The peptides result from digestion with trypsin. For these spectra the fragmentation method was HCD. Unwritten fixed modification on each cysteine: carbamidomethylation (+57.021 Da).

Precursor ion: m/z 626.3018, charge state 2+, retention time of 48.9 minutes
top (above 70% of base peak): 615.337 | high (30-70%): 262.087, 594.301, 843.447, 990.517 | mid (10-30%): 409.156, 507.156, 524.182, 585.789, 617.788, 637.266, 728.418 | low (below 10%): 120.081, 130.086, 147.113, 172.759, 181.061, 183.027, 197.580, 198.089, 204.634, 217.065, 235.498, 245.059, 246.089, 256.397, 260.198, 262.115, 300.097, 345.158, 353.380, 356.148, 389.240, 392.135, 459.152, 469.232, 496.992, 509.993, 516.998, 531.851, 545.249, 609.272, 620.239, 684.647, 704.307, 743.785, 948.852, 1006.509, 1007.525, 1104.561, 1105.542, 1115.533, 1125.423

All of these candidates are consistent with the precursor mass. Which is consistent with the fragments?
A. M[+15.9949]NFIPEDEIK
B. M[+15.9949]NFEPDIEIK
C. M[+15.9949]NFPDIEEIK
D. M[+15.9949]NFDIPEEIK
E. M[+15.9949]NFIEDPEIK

Choice D (M[+15.9949]NFDIPEEIK). The number of matched b and y ions is 8 for A, 8 for B, 8 for C, 12 for D and 8 for E.

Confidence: almost certain
Peak labels: 147.113 y1; 260.198 y2; 389.240 y3; 615.337 y5; 728.418 y6; 843.447 y7; 990.517 y8; 1104.561 y9; 262.087 b2; 409.156 b3; 524.182 b4; 637.266 b5; 130.086 y1-NH3; 198.089 b2-CH4SO; 245.059 b2-NH3; 345.158 b3-CH4SO; 507.156 b4-NH3; 620.239 b5-NH3; 609.272 a5; 594.301 prec-CH4SO^2+; 617.788 prec-NH3^2+; 356.148 internal PEE; 469.232 internal IPEE; 120.081 F immonium